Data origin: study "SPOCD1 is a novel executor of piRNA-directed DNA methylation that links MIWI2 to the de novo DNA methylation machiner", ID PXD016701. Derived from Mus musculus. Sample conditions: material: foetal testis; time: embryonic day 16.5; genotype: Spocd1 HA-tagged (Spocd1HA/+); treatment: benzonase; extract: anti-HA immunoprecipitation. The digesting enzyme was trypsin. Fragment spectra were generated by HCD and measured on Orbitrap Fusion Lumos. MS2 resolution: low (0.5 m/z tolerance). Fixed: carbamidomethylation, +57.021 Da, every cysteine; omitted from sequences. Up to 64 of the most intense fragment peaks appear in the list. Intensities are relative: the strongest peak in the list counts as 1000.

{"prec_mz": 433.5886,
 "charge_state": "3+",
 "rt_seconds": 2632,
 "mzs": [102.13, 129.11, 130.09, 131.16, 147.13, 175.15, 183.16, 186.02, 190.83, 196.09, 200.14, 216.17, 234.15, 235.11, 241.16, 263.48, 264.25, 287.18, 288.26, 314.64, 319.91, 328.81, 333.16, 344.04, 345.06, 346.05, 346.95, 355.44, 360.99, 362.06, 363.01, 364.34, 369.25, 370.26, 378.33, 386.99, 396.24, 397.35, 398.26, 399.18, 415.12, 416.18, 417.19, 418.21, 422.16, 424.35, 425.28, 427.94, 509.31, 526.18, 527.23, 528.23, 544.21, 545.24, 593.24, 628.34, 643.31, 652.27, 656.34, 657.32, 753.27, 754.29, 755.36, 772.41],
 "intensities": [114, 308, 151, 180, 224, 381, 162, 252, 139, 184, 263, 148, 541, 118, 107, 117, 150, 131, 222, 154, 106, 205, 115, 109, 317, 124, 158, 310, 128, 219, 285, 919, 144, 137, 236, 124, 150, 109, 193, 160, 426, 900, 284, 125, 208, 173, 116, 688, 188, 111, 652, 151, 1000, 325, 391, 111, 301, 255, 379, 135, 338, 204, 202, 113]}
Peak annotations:
  175.15 y1
  288.26 y2
  416.18 y3
  544.21 y4
  643.31 y5
  772.41 y6
  398.26 b3
  527.23 b4
  264.25 b4(2+)
  656.34 b5
  328.81 b5(2+)
  378.33 b6(2+)
  129.11 a1
  417.19 y3 13C
  528.23 b4 13C
  545.24 y4 13C
  657.32 b5 13C
First choice: RKLEEVQQLR 0.99
Modified residues: none
Molecular formula: C55H99N19O17
Calculated mass: 1297.7466 Da
Precursor error: -2.0 ppm
Matched intensity: 37%
Bond coverage: 7 of 9
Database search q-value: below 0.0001
Observed mass: 1297.744 Da